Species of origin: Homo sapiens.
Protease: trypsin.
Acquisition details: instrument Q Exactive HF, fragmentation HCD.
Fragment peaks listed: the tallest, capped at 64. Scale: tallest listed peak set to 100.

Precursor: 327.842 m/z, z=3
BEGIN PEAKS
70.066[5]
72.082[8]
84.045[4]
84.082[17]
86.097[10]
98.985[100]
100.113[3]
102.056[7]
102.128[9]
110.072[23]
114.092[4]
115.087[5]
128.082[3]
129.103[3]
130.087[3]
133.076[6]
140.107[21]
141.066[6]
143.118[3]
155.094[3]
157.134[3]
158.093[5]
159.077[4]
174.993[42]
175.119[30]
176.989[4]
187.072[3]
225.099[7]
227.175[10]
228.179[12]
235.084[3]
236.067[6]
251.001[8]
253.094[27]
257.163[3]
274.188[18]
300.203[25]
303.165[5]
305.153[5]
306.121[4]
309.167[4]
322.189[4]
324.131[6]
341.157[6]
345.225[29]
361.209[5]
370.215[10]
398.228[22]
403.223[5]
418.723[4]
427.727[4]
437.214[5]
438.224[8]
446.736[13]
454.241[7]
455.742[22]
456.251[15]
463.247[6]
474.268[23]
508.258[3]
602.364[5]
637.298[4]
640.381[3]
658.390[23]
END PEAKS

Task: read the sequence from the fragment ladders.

From precursor m/z 327.842 and charge 3+, the neutral mass comes to 980.504 Da.

The y ladder begins at 19.018 (water plus a proton) and is read from the C-terminus:
y1 175.119: +156.101 = R
y2 274.188: +99.069 = V
y3 345.225: +71.037 = A
y4 474.268: +129.043 = E
y ion 658.390: +184.122 = a mass that would fit A + L/I
Interval from the last y ion to the full peptide (MH+): 323.12 = a mass that would fit H + W

b-ion ladder, read starting at the N-terminus, from a single proton (1.007):
b ion 187.072: +186.065 = a mass that would fit W, or A + D, or E + G
b ion 324.131: +137.059 = H
b ion 508.258: +184.127 = a mass that would fit A + L/I
b ion 637.298: +129.040 = E
Going from the last b ion to the whole peptide (MH+ minus water): 326.20 = an unassigned stretch

From these steps alone: <186.065>H<184.127>EAVR.

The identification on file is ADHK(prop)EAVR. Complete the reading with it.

The gap of 186.065 is AD, calculated 186.064.
The gap of 184.127 is K(prop), calculated 184.121.
The peptide's calculated mass is 980.504 Da.

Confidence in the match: strong, 90%
Assigned peaks:
175.119  y1
274.188  y2
345.225  y3
474.268  y4
658.390  y5
398.228  y6²⁺
455.742  y7²⁺
187.072  b2
324.131  b3
508.258  b4
637.298  b5
158.093  y1-NH3
257.163  y2-NH3
640.381  y5-H2O
446.736  y7-H2O²⁺
306.121  b3-H2O
159.077  a2
437.214  DHK(prop) internal
72.082  Imm-V
84.045  Imm-E-H2O
102.056  Imm-E
110.072  Imm-H